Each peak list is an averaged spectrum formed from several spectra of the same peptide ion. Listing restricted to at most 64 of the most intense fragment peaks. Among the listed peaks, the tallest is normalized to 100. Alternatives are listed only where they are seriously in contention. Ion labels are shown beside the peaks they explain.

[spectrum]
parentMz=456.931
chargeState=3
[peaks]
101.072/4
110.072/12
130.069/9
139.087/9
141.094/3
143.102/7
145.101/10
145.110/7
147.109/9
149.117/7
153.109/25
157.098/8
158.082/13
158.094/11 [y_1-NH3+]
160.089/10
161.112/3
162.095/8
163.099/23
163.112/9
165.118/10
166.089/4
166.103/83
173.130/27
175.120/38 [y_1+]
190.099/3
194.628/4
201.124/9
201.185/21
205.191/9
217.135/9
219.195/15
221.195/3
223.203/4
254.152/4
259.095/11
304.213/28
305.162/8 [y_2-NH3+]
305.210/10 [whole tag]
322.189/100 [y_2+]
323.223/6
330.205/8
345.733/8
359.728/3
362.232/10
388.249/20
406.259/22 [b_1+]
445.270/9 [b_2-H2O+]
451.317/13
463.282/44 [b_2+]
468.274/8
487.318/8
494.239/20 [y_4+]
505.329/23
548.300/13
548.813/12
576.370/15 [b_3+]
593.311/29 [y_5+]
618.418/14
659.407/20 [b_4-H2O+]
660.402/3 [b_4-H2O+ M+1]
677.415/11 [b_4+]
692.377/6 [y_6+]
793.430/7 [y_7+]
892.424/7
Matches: {"(itraq8)-TGITVVGDFR": "high"}
Chemical formula: C54[13C]7H101N16[15N]O18
Monoisotopic mass: 1367.7716 Da
Backbone bonds with an ion: 8 of 9
Source protein: Anhydro-N-acetylmuramic acid kinase (anmK, P77570)
Protein positions: 125-134
Protein's organism: Escherichia coli

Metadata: Species of origin: Escherichia coli. The method of fragmentation was HCD.